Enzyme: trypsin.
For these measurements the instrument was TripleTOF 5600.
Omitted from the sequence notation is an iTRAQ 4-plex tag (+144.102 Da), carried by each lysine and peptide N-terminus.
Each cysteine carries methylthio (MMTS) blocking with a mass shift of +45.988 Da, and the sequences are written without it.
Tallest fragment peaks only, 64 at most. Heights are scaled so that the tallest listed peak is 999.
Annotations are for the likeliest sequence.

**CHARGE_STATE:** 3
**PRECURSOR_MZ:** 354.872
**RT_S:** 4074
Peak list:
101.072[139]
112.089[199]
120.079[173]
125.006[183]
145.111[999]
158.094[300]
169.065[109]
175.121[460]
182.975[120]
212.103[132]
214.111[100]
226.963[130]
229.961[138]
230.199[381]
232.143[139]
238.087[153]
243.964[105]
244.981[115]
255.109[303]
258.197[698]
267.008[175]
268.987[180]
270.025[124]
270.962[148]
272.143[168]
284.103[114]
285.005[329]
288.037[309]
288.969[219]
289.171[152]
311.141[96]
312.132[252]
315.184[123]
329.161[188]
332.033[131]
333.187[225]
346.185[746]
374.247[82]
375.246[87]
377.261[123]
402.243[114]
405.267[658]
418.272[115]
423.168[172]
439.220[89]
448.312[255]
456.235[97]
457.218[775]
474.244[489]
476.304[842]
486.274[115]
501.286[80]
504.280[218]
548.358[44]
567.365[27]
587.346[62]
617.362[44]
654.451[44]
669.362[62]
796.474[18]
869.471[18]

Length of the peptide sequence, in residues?
It has 8 residues.

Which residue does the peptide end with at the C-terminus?
The residue is arginine (R).

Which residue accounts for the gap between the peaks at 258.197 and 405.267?
The residue matching the gap of 147.070 is phenylalanine (F), residue mass 147.068.

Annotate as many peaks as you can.
175.12 -> y1 | 289.17 -> y2 | 346.19 -> y3 | 474.24 -> y4 | 258.20 -> b1 | 405.27 -> b2 | 476.30 -> b3 | 158.09 -> y1-NH3 | 272.14 -> y2-NH3 | 329.16 -> y3-NH3 | 456.24 -> y4-H2O | 457.22 -> y4-NH3 | 230.20 -> a1 | 448.31 -> a3 | 101.07 -> imm Q | 112.09 -> imm R-NH3 | 120.08 -> imm F | 145.11 -> tag ion

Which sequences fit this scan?
IFALQGNR
Confidence: 0.99

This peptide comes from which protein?
Thioredoxin (trxA, A0A2W1KGI5), residues 266 to 273.

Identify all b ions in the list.
b1, b2 and b3.

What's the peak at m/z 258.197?
That's b1 at m/z 258.197, in other words the first residue (I), charge 1+.